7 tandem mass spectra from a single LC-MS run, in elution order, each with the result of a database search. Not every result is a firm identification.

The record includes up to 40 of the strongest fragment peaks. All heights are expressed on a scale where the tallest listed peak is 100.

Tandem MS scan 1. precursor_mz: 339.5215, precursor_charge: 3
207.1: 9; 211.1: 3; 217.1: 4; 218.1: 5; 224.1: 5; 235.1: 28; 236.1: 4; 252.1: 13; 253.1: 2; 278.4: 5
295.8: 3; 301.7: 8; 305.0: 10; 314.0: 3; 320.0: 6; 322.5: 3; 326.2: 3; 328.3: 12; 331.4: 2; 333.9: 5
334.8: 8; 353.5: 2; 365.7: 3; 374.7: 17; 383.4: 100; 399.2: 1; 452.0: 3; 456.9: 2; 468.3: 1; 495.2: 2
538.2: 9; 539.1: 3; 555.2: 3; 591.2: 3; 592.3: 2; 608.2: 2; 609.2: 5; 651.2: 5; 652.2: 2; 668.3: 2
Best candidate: NHPLSHRR [high, 99%]
Error: +0.3 ppm; Backbone bonds with an ion: 3 of 7
Assigned peaks: 224.1 a2; 235.1 b2-NH3 or y3 2+; 252.1 b2; 278.4 y4 2+; 374.7 y6-NH3 2+ or y6-H2O 2+; 383.4 y6 2+; 452.0 y7 2+; 555.2 y4

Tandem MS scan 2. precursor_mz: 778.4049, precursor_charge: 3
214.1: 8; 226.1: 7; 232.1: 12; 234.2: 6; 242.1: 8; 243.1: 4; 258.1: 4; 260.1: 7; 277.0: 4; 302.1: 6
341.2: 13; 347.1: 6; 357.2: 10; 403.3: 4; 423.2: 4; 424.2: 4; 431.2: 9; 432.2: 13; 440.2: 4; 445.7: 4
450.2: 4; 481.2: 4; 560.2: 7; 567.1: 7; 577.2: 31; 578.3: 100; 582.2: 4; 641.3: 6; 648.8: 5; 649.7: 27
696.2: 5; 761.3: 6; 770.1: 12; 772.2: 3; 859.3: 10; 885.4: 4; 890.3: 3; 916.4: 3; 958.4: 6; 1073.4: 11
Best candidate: RFVTEQEVTETQLANTEPLK [fairly high, 90%]
Error: +0.8 ppm; Backbone bonds with an ion: 6 of 19
Assigned peaks: 242.1 y2-H2O; 260.1 y2; 357.2 y3; 403.3 b3; 445.7 b7 2+; 761.3 b6; 885.4 y8; 890.3 b7; 1073.4 b9-NH3

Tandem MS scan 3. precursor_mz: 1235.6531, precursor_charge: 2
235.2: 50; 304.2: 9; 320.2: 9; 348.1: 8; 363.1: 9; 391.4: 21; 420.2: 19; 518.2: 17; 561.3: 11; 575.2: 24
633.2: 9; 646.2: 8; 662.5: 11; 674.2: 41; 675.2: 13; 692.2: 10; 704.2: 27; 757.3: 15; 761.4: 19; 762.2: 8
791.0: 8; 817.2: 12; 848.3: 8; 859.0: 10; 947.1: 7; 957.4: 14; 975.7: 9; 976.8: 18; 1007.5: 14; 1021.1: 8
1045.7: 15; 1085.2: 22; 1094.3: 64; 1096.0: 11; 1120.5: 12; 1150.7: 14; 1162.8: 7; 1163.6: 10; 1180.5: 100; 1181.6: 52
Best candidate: AVLPHGVTTVVTDPHEIANVSGEK [high, 99%]
Error: +2.1 ppm; Backbone bonds with an ion: 12 of 23
Assigned peaks: 363.1 b4-H2O; 420.2 y4; 518.2 b5; 575.2 b6; 633.2 y6; 646.2 a7; 674.2 b7; 675.2 b7 M+1; 704.2 y7; 757.3 b8-H2O; 817.2 y8; 957.4 b10-H2O; 976.8 y19 2+ or b19 2+; 1045.7 y20 2+; 1094.3 y21 2+; 1150.7 y22 2+; 1162.8 b23 2+; 1180.5 y11; 1181.6 y11 M+1

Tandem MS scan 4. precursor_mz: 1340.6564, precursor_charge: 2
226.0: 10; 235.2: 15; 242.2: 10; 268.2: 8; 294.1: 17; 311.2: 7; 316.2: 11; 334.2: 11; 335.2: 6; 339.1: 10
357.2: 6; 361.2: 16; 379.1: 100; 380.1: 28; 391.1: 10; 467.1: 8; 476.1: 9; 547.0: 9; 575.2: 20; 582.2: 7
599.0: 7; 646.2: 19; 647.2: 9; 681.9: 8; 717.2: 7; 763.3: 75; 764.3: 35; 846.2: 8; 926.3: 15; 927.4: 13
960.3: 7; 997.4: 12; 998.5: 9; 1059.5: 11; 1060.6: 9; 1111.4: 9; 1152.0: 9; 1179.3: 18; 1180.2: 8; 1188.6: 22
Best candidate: IQHPVAAENVFGM(ox)C(cam)IAYPNTYIR [high, 99%]
Error: +1.7 ppm; Backbone bonds with an ion: 12 of 22
Assigned peaks: 242.2 b2; 361.2 b3-H2O; 379.1 b3; 380.1 b3 M+1; 476.1 b4; 575.2 b5; 646.2 b6; 647.2 b6 M+1; 717.2 b7; 763.3 y6; 764.3 y6 M+1; 846.2 b8; 926.3 y7; 960.3 b9; 997.4 y8; 998.5 y8 M+1; 1059.5 b10; 1060.6 b10 M+1; 1188.6 b11-H2O

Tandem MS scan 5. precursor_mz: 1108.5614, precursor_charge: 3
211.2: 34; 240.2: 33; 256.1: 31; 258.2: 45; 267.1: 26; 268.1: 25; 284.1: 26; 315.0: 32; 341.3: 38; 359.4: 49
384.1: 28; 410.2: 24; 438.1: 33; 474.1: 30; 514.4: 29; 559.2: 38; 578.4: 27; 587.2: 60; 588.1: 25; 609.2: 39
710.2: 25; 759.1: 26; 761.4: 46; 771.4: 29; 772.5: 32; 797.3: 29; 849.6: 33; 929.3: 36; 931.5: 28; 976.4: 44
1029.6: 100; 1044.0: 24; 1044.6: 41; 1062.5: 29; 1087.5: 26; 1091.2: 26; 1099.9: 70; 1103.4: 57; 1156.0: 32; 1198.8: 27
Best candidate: KETDLPIMLNVSM(ox)HEQGVLQDGTPLSDALR [medium, 80%]; else KETDLPIM(ox)LNVSMHEQGVLQDGTPLSDALR [very low, 10%]
Assigned peaks, taking the likeliest candidate: 240.2 b2-H2O; 258.2 b2; 341.3 y3-H2O or b3-H2O; 359.4 y3; 474.1 y4 or b4; 578.4 b10 2+; 587.2 b5; 588.1 b5 M+1; 771.4 y7; 797.3 b7; 929.3 y9; 1044.6 y10; 1198.8 y22 2+

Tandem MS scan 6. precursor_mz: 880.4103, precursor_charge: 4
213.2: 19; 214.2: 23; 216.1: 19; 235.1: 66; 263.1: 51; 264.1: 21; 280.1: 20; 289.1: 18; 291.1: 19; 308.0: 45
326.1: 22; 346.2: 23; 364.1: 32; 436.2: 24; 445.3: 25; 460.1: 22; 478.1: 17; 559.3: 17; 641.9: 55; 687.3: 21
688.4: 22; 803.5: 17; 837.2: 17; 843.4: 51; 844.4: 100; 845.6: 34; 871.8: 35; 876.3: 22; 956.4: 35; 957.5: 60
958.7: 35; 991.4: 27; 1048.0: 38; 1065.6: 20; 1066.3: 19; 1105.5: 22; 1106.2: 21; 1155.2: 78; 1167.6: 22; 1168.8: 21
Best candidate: FC(cam)QLDTM(ox)VTVVDANRFWHDYQSGESLLDR [fairly high, 90%]
Error: +2.6 ppm; Backbone bonds with an ion: 7 of 28
Assigned peaks: 280.1 a2; 308.0 b2; 436.2 b3; 641.9 y11 2+; 803.5 y13 2+ or y20 3+; 876.3 y8; 957.5 b16 2+; 1105.5 y18 2+; 1167.6 y10

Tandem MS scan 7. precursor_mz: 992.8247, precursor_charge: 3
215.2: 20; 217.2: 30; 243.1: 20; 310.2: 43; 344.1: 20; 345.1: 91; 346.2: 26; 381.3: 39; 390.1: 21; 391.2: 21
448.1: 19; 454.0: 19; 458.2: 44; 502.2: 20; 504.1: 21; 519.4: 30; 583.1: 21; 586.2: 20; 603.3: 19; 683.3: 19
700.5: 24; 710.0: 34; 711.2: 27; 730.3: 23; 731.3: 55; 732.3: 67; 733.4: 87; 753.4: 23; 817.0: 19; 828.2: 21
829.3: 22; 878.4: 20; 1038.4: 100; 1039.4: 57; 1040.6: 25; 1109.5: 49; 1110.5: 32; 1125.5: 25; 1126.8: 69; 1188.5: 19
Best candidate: VDASMVNALMENGIIPVIAPLSMTSDC(cam)K [fairly high, 90%]
Error: +1.6 ppm; Backbone bonds with an ion: 8 of 27
Assigned peaks: 215.2 b2; 504.1 b5; 603.3 b6; 710.0 y13 2+; 828.2 y7; 878.4 b17 2+; 1038.4 y9; 1039.4 y9 M+1; 1109.5 y10; 1110.5 y10 M+1

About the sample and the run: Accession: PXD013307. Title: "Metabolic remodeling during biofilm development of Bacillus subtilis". The material is from Bacillus subtilis subsp. subtilis NCIB 3610 = ATCC 6051 = DSM 10. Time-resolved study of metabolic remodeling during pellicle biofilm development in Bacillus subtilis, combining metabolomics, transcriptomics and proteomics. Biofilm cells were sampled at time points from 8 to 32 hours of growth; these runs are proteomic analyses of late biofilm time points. Recorded for this sample: strain: NCIB 3610; material: pellicle biofilm cells; time: 28 h. The proteins were cleaved with trypsin. Peptide fragmentation: HCD. Fragment masses are of low resolution, good to about 0.5 m/z.